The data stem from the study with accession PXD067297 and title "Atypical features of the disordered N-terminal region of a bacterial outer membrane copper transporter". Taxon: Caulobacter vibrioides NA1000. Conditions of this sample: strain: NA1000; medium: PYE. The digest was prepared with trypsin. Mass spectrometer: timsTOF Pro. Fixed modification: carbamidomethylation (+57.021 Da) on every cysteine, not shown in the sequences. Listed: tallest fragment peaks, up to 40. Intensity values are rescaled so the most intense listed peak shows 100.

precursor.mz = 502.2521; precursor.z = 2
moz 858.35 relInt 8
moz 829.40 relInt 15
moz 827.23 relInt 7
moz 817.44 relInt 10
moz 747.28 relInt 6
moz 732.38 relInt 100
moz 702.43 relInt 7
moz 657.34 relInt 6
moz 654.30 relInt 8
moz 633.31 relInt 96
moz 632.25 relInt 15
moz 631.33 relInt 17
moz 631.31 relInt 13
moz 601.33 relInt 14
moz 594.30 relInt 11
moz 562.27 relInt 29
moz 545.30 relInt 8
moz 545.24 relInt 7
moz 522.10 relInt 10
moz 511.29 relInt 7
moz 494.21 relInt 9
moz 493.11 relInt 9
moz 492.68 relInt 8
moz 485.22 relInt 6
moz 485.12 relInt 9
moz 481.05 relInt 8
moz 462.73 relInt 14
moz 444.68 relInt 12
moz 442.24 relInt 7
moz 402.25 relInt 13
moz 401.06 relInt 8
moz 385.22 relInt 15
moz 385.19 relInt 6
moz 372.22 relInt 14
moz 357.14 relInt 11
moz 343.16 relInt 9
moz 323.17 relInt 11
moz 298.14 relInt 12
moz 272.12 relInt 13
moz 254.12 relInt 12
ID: DGVVACLGGR, 99%
Mods: only the fixed ones; Formula: C40H70N14O14S; Monoisotopic mass: 1002.4917 Da; Matched intensity: 48%; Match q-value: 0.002; Protein match: Imidazolonepropionase (hutI, B8H2S2); Organism: Caulobacter vibrioides; Cleavage: one end was not made by the enzyme; Order not fixed by the main ion series: D1-V3, L7-G9
Identified fragments:
| m/z | ion |
|---|---|
| 272.12 | b3 |
| 385.22 | y4-NH3 |
| 402.25 | y4 |
| 442.24 | b5 |
| 562.27 | y5 |
| 633.31 | y6 |
| 732.38 | y7 |
| 829.40 | b9 |